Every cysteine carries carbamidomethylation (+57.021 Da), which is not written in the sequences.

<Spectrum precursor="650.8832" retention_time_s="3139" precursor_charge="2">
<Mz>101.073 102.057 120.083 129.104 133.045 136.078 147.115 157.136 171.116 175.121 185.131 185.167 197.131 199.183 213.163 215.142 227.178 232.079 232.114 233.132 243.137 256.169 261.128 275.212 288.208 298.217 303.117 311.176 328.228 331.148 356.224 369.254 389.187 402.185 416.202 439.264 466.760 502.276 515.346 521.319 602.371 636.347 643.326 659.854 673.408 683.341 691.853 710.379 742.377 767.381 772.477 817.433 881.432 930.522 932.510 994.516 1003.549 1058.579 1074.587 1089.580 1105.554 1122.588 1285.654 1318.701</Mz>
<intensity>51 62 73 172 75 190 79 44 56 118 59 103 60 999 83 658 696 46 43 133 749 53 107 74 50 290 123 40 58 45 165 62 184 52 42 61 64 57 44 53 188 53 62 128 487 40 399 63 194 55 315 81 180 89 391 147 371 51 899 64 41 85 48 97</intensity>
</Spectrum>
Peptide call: IIAACVASNILR
Probability: 99%
Mods: only the fixed ones
Elemental formula: C56H101N17O16S
Calculated monoisotopic mass: 1299.7333 Da
From protein: Ribonuclease J (rnj, A0A4R9CHE4)
Residues: 223-234
Fragment assignments:
175.121  y1
288.208  y2
602.371  y5
673.408  y6
772.477  y7
932.510  y8
466.760  y8++
1003.549  y9
502.276  y9++
1074.587  y10
227.178  b2
298.217  b3
369.254  b4
199.183  a2
157.136  int. IA-CO
171.116  int. VA
185.131  int. IA
232.079  int. AC
256.169  int. IAA
303.117  int. AAC
331.148  int. ACV
402.185  int. AACV
416.202  int. IAAC
133.045  immonium C(cam)
Likely co-fragmented peptide: IELLTPYQINMDM(+15.99)VKK, charge 3, m/z 651.36; its peaks: y1 147.115, b2 243.137, y2 275.212, b3 356.224, y4 521.319, y5 636.347, y7 881.432, y8 994.516, y9 1122.588, y10 1285.654

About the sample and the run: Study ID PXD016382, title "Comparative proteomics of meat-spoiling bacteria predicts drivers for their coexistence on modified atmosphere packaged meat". Sample conditions: material: bacterial cells; medium: meat simulation medium; time: exponential growth phase. The protein sample was treated with trypsin for digestion. Peptides were fragmented with HCD and the spectra were recorded on Q Exactive HF-X.